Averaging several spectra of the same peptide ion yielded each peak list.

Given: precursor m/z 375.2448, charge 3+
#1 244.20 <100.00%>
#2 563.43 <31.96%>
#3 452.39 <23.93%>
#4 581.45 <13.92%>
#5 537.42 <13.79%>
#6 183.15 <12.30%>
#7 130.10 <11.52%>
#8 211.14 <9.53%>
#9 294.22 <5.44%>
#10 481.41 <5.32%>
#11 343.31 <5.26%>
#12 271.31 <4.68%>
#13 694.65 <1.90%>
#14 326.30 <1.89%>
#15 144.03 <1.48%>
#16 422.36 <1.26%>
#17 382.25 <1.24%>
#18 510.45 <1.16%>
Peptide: LRPLTLSVPK
Match confidence: 90%
Alternatives: nothing close
Formula: C52H94N14O13
Explained intensity: 76%
Bond coverage: 4 of 9
Residues the ladder does not order: L1-T5, P9-K10
Labelled peaks:
- y(2), 244.20
- b(5)-H2O, 563.43
- a(4), 452.39
- b(5), 581.45
- y(1)-NH3, 130.10
- y(3), 343.31
- b(6), 694.65

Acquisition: Biological source: Zea mays. Acquired with HCD fragmentation. Fragment m/z values are accurate only to about 0.5.